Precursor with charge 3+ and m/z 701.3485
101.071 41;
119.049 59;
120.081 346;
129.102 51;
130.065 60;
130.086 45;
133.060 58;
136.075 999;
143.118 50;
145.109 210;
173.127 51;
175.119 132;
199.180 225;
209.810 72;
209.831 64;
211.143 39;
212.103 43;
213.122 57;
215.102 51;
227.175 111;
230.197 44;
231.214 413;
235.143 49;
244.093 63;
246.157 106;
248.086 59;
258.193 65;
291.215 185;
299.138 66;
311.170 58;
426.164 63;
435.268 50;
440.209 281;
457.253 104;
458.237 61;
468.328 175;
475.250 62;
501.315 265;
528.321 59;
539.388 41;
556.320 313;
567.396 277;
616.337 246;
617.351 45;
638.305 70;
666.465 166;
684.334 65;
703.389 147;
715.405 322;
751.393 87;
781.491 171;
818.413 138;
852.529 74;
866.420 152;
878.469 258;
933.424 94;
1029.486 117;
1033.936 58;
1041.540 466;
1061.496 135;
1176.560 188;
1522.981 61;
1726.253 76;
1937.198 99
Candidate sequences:
1) [iTRAQ4plex]-TPNVFDNQYYVDLVNR via the M+1 peak (prob. 0.60)
2) [iTRAQ4plex]-TPDVFDNQYYVDLVNR (prob. 0.30)
Different peptides fit this precursor.
Measured neutral mass: 2101.024 Da (M+1 peak)
Fragment matches for the first candidate:
101.07: immonium Q
120.08: immonium F
136.08: immonium Y
145.11: intact tag
175.12: y1
212.10: int. PN
215.10: int. VD
246.16: b1
311.17: int. PNV
457.25: b3
458.24: int. PNVF
501.32: y4
556.32: b4
616.34: y5
703.39: b5
715.41: y6
818.41: b6
878.47: y7
1041.54: y8

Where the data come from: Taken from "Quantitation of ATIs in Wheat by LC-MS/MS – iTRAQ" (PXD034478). Species in the dataset: Triticum aestivum and Triticum turgidum subsp. durum. The sample: material: wholemeal flour (grain); extract: total extractable protein (50% 1-propanol, Tris-HCl, DTT), tryptic peptides; itraq mix: control cultivar (114, 116) and ATI-silenced line (115, 117). The digestion used trypsin. Note that the instrument was Q Exactive HF.